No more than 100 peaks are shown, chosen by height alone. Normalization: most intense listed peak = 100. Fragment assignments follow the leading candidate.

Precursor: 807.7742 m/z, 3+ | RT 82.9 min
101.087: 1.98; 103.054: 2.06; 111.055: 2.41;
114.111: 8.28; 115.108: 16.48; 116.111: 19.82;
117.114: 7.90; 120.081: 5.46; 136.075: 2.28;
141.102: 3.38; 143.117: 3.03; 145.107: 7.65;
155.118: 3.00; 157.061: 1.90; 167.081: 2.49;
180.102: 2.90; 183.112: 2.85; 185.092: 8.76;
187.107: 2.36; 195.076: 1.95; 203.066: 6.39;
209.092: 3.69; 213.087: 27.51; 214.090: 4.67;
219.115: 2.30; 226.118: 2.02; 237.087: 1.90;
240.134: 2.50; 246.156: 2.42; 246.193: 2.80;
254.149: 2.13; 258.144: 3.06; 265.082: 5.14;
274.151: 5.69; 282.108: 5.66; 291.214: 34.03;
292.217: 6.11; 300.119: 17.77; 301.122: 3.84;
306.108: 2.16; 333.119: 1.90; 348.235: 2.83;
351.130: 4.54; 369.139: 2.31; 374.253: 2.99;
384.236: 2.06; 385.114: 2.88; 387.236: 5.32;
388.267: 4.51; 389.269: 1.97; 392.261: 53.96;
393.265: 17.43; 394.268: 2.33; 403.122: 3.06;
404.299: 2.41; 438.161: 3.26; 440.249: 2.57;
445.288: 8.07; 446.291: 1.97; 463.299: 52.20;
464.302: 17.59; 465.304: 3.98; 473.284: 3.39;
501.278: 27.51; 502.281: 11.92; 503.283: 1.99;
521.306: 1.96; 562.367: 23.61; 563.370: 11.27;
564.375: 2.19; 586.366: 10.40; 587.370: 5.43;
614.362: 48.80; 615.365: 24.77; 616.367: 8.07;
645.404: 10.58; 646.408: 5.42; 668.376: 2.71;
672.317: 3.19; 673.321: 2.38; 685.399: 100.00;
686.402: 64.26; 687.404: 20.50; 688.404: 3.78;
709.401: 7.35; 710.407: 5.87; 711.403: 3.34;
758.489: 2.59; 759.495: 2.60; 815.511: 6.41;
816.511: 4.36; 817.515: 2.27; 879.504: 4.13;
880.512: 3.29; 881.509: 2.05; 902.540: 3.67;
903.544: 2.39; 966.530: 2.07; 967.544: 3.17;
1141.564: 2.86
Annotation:
114.111,tag reporter
115.108,tag reporter
116.111,tag reporter
117.114,tag reporter
145.107,cleaved tag
185.092,int. PD-CO
187.107,int. SV
203.066,int. DS
213.087,int. PD
214.090,int. PD isotope
240.134,int. SGL-H2O
246.156,a1
258.144,int. SGL
274.151,b1
282.108,int. PDS-H2O
291.214,y1
292.217,y1 isotope
300.119,int. PDS
301.122,int. PDS isotope
374.253,y2-H2O
387.236,b2
392.261,y2
393.265,y2 isotope
394.268,y2 2nd isotope
445.288,y3-H2O
446.291,y3-H2O isotope
463.299,y3
464.302,y3 isotope
465.304,y3 2nd isotope
473.284,a3
501.278,b3
502.281,b3 isotope
503.283,b3 2nd isotope
562.367,y4
563.370,y4 isotope
564.375,y4 2nd isotope
586.366,a4
587.370,a4 isotope
614.362,b4
615.365,b4 isotope
616.367,b4 2nd isotope
645.404,y5-CH4SO
646.408,y5-CH4SO isotope
668.376,b5-NH3
685.399,b5
686.402,b5 isotope
687.404,b5 2nd isotope
688.404,b5 3rd isotope
709.401,y5
710.407,y5 isotope
758.489,y6-CH4SO
815.511,y7-CH4SO
816.511,y7-CH4SO isotope
817.515,y7-CH4SO 2nd isotope
879.504,y7
880.512,y7 isotope
881.509,y7 2nd isotope
902.540,y8-CH4SO
903.544,y8-CH4SO isotope
966.530,y8
Top candidate: (+144.10)-EINLAPDSSSVVVSGLM(+15.99)VATK(+144.10)
How sure: very high, 99%
PTMs: an iTRAQ 4-plex tag on the N-terminus, oxidation on M17 and an iTRAQ 4-plex tag on K21 | Calculated monoisotopic mass: 2420.3076 Da | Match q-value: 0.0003 | Protein's organism: Homo sapiens | Precursor neutral mass: 2420.301 Da | Order not shown by the fragments: P6-V13, G15-L16

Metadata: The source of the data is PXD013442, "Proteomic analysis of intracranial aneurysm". The sample was obtained from Homo sapiens. Conditions of this sample: material: brain vessel tissue; groups in itraq mix: control and three intracranial aneurysm subgroups (pooled). The protease here was trypsin. The fragmentation method was HCD, and the measurements were made on LTQ Orbitrap.